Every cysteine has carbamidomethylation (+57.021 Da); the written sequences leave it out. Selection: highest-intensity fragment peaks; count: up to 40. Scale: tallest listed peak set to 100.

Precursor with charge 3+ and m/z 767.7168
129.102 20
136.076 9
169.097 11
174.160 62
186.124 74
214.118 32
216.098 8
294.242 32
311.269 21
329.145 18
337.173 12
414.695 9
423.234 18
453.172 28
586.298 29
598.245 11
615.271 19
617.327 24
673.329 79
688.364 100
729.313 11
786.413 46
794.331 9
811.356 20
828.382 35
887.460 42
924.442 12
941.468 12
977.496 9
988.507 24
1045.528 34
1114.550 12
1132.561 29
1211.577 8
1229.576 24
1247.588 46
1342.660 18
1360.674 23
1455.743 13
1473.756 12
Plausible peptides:
1. NVDANTNVLLDSGTTISYFTR, firm, 99%
Chemical formula: C99H157N27O36
Calculated mass: 2300.1285 Da
Intensity explained: 67%
Backbone bonds with an ion: 15 of 20
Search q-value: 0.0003
Order not fixed by the main ion series: N1-V2, A4-T6, F19-R21
Peak identities: 136.076: imm(Y), 186.124: a2, 214.118: b2, 216.098: internal NT, 329.145: b3, 423.234: y3, 586.298: y4, 598.245: b6-NH3, 615.271: b6, 673.329: y5, 729.313: b7, 786.413: y6, 811.356: b8-NH3, 828.382: b8, 887.460: y7, 924.442: b9-NH3, 941.468: b9, 988.507: y8, 1045.528: y9, 1114.550: y10-H2O, 1132.561: y10, 1229.576: y11-H2O, 1247.588: y11, 1342.660: y12-H2O, 1360.674: y12, 1455.743: y13-H2O, 1473.756: y13

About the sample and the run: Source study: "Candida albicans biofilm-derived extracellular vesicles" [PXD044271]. Taxonomy: Candida albicans. Experimental condition: strain: SC5314; material: biofilm-derived extracellular vesicles; medium: RPMI 1640 with HEPES; time: 48 h biofilm growth. The protein sample was treated with trypsin for digestion. Mass spectrometer: Q Exactive HF.